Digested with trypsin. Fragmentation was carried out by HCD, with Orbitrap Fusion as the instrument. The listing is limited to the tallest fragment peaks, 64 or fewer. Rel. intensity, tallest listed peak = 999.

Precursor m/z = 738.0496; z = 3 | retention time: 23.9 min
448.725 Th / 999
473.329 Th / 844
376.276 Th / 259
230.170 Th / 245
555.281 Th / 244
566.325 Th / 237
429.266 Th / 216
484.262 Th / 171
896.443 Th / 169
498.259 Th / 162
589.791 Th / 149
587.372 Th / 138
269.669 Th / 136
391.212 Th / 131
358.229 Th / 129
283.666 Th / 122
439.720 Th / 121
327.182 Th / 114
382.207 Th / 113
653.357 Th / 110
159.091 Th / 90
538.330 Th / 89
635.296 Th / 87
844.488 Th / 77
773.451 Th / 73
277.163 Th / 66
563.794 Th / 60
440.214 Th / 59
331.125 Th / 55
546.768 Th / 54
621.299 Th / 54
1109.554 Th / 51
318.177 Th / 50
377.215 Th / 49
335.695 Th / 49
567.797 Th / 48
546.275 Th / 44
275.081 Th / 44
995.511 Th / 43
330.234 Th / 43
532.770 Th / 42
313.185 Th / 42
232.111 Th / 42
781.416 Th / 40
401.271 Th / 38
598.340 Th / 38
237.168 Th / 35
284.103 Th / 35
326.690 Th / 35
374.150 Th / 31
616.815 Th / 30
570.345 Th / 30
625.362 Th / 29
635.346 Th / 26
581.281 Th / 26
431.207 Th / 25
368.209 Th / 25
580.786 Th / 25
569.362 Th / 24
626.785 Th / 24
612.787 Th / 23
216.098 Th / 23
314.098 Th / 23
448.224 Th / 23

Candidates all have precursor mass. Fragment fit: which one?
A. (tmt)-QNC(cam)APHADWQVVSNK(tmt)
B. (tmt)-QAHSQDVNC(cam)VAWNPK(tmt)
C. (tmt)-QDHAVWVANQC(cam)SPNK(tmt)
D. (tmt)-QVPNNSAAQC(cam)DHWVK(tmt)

Candidate B.

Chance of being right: 99%
What each peak is: 159.09 imm. W; 216.10 int. SQ; 230.17 intact tag; 237.17 y2++; 275.08 int. NC(cam); 283.67 b3++; 318.18 b4-H2O++; 327.18 b4++; 330.23 a1; 331.13 int. SQD; 358.23 b1; 374.15 int. VNC(cam); 376.28 y1; 382.21 b5-H2O++; 391.21 b5++; 401.27 a2; 429.27 b2; 439.72 b6-H2O++; 440.21 b6-NH3++; 448.73 b6++; 473.33 y2; 498.26 b7++; 538.33 a3; 546.28 b8-H2O++; 546.77 b8-NH3++; 555.28 b8++; 566.33 b3; 569.36 y3-H2O; 570.35 y3-NH3; 587.37 y3; 625.36 a4; 626.79 b9-NH3++; 635.30 b9++; 635.35 b4-H2O; 653.36 b4; 773.45 y4; 781.42 b5; 844.49 y5; 896.44 b6; 995.51 b7; 1109.55 b8